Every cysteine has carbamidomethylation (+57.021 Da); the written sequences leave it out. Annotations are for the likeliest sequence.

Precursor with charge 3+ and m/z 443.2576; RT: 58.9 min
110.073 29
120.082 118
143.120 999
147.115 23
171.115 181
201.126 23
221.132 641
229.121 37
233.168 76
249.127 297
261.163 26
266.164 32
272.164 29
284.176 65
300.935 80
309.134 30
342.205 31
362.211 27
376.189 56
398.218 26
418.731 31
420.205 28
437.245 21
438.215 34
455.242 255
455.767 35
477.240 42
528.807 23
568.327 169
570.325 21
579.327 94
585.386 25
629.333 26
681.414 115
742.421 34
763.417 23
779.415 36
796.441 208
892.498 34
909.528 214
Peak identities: y1 +K 147.115 | y2 +H 284.176 | y3 +N 398.218 | y4 +G 455.242 | y5 +L 568.327 | y6 +L 681.414 | y7 +D 796.441 | y8 +L 909.528 | y9++ +F 528.807 | y10++ +T 579.327 | b2 +GI 171.115 | b3 +T 272.164 | y2-H2O 266.164 | y4-NH3 438.215 | y7-NH3 779.415 | y8-NH3 892.498 | y10-H2O++ 570.325 | b6-H2O 629.333 | b7-H2O 742.421 | a2 143.120 | int. LD-CO 201.126 | int. TF-CO 221.132 | int. LD 229.121 | int. FL-CO 233.168 | int. TF 249.127 | int. FL 261.163 | int. GNH 309.134 | int. LDL 342.205 | int. ITF 362.211 | int. TFLD 477.240 | imm H 110.073 | imm F 120.082
Putative peptide: GITFLDLLGNHK
Confidence: high, 99%
Also possible: none
Modifications: none | Chemical formula: C61H98N16O17 | Precursor error: +16.1 ppm | Matched intensity: 93% | Bond coverage: 10 of 11

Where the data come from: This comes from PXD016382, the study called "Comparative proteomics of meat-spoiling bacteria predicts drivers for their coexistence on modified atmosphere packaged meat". Proteolysis: trypsin. For these measurements the instrument was Q Exactive HF-X and fragmentation was done by HCD.